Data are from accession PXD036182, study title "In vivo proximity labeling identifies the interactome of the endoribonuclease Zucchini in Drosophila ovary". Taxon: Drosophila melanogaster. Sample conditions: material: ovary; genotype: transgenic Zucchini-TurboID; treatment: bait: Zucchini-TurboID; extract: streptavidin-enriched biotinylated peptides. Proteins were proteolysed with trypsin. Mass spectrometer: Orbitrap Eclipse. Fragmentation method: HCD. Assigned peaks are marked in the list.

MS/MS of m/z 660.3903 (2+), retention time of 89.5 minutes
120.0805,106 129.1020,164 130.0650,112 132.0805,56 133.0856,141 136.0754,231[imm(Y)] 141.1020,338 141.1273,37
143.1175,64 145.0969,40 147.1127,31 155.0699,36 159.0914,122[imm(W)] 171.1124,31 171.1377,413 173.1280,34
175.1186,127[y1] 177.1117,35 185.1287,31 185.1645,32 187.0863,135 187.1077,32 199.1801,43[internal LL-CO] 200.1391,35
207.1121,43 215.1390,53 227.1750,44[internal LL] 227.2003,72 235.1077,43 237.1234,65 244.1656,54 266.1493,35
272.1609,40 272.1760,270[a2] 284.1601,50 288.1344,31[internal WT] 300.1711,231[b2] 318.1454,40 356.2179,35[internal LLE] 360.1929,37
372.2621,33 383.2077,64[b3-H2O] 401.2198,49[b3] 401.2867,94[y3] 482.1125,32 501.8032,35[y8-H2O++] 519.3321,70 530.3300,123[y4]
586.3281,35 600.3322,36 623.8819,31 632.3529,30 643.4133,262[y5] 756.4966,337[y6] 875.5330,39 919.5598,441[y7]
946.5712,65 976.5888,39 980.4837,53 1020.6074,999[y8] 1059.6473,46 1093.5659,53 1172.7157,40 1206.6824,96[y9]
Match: LWTYLLELLR, firm
Modified residues: none
Precursor mass error: +0.9 ppm
Share of listed intensity explained: 54%
Backbone bonds with an ion: 8 of 9
Protein match: Spectrin beta chain (beta-Spec, Q00963)
Location: 505-514
Organism: Drosophila melanogaster
Stretches of unproven order: none